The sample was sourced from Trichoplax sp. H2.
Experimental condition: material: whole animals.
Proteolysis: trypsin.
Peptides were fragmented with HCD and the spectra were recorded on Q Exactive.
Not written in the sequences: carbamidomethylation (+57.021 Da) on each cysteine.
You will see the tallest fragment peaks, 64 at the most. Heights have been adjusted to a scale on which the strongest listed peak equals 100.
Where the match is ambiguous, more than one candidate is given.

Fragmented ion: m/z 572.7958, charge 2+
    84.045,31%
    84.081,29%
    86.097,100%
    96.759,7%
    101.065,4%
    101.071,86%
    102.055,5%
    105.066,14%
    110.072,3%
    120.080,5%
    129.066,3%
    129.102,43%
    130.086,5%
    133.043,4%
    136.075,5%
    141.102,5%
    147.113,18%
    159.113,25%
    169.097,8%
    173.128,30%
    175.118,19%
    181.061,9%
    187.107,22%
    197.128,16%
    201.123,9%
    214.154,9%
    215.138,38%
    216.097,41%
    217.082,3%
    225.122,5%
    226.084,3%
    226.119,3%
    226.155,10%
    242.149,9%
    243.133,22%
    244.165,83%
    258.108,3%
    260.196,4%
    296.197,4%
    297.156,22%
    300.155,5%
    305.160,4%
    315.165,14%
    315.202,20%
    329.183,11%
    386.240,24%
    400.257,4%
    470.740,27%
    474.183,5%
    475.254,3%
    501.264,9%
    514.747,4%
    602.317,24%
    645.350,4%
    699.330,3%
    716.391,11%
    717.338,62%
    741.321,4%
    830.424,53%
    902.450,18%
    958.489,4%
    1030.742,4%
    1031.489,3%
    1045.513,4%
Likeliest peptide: VSQLDTDAAPK
How sure: 0.99
Molecular formula: C48H81N13O19
Monoisotopic mass: 1143.5772 Da
Mass error: -0.1 ppm
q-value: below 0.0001
Protein match: Casein kinase substrate phosphoprotein PP28 domain-containing protein (TRIADDRAFT_53641, B3RPS0)
Position in protein: 78-88
Order not shown by the fragments: none
Ions assigned:
84.045 → imm. Q-NH3
84.081 → imm. K-NH3
86.097 → imm. L/I
101.071 → imm. Q
129.102 → y1-H2O
130.086 → y1-NH3
147.113 → y1
159.113 → a2
169.097 → b2-H2O
187.107 → b2
214.154 → QL-CO internal
216.097 → SQ internal
217.082 → DT internal
226.155 → y2-H2O
242.149 → QL internal
244.165 → y2
258.108 → DAA internal
297.156 → b3-H2O
315.165 → b3
315.202 → y3
329.183 → SQL internal
386.240 → y4
470.740 → y9-H2O^2+
501.264 → y5
514.747 → y10-NH3^2+
602.317 → y6
699.330 → y7-H2O
717.338 → y7
830.424 → y8
958.489 → y9
1045.513 → y10